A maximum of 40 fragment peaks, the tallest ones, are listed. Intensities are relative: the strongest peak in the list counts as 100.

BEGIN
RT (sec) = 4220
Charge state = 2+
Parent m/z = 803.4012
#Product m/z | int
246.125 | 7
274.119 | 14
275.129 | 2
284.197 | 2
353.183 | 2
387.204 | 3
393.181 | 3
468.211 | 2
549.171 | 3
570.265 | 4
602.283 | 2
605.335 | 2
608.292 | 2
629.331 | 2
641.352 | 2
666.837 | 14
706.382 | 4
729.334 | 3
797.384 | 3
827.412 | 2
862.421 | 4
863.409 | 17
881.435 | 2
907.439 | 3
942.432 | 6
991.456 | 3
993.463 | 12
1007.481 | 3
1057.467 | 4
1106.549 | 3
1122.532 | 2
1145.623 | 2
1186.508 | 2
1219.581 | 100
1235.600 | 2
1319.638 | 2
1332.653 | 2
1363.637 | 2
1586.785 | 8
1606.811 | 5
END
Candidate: SWLPQNC[+71.0371]TLVDMK - very strong
Mods: propionamide on C7
Calculated monoisotopic mass: 1604.7691 Da
Share of listed intensity explained: 64%
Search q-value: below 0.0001
Source protein: Bifunctional phosphoribosylaminoimidazole carboxylase/phosphoribosylaminoimidazole succinocarboxamide synthetase (PAICS, P22234)
Residues: 179-191
Observed mass: 1604.788 Da
Marked peaks:
1219.581,y10
863.409,y7-NH3
274.119,b2
666.837,y11^2+
246.125,a2
862.421,y7-H2O
706.382,y6
387.204,b3
393.181,y3
1122.532,y9
605.335,y5

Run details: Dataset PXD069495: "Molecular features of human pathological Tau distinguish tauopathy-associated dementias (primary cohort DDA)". The sample was obtained from Homo sapiens. Experimental condition: material: cerebral cortex; clinical group: Alzheimer disease; extract: sarkosyl-insoluble fraction. The enzyme used for digestion was trypsin. Data were collected on timsTOF Pro.